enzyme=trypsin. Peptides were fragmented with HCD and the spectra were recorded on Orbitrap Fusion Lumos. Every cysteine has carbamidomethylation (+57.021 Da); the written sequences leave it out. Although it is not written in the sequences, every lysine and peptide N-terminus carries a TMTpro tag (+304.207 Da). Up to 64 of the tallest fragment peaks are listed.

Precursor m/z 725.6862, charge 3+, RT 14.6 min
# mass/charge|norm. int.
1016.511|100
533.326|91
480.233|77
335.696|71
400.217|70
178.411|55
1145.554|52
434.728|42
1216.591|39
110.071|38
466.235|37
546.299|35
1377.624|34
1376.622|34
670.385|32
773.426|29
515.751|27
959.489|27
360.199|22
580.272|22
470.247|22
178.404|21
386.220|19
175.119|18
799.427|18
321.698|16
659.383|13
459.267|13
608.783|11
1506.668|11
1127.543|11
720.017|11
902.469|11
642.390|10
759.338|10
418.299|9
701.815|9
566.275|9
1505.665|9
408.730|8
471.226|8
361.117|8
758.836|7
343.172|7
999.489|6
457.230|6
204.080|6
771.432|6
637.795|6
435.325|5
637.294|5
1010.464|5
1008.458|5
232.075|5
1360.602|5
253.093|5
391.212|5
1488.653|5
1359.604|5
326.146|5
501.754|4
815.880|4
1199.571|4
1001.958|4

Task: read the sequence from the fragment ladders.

Precursor (3+) at m/z 725.6862: neutral mass 2174.037 Da.

y ions, from the C-terminus, starting at water plus a proton (19.018):
y1 175.119: +156.101 = R
y3 360.199: +185.080 = a gap that may be A + N, or G + Q (this step gives no order)
y4 459.267: +99.068 = V
y5 546.299: +87.032 = S
y6 659.383: +113.084 = L/I
y7 773.426: +114.043 = N
y8 902.469: +129.043 = E
y9 959.489: +57.020 = G
y10 1016.511: +57.022 = G
y11 1145.554: +129.043 = E
y12 1216.591: +71.037 = A
y13 1376.622: +160.031 = C(+57.02)
y14 1505.665: +129.043 = E
Beyond the last y ion, up to the whole peptide (MH+): 669.38 = a gap, not read here

Series: b; read from: N-terminus; start: a proton (1.007):
b1 418.299: +417.292 = L/I with the terminal +304.21
b2 533.326: +115.027 = D
b3 670.385: +137.059 = H
b4 799.427: +129.042 = E

From these steps alone: LDHECAEGGENLSV[185.080 Da]R. L stands for leucine or isoleucine, which have the same mass.

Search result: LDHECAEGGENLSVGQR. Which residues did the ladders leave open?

The gap of 185.080 is GQ, calculated 185.080.
The whole peptide comes to 2174.035 Da, against 2174.037 measured.

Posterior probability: 99%
Assigned peaks:
110.071 → Imm-H
175.119 → y1
204.080 → internal CA-CO
232.075 → internal CA
253.093 → internal DH
335.696 → b3++
343.172 → y3-NH3
360.199 → y3
361.117 → internal ECA
391.212 → b4-H2O++
400.217 → b4++
418.299 → b1
459.267 → y4
471.226 → b5-H2O++
480.233 → b5++
515.751 → b6++
533.326 → b2
546.299 → y5
580.272 → b7++
608.783 → b8++
637.294 → b9++
637.795 → b9++ iso1
642.390 → a3
659.383 → y6
670.385 → b3
701.815 → b10++
720.017 → prec-NH3+++
758.836 → b11++
759.338 → b11++ iso1
771.432 → a4
773.426 → y7
799.427 → b4
902.469 → y8
959.489 → y9
999.489 → y10-NH3
1016.511 → y10
1127.543 → y11-H2O
1145.554 → y11
1199.571 → y12-NH3
1216.591 → y12
1359.604 → y13-NH3
1360.602 → y13-NH3 iso1
1376.622 → y13
1377.624 → y13 iso1
1505.665 → y14
1506.668 → y14 iso1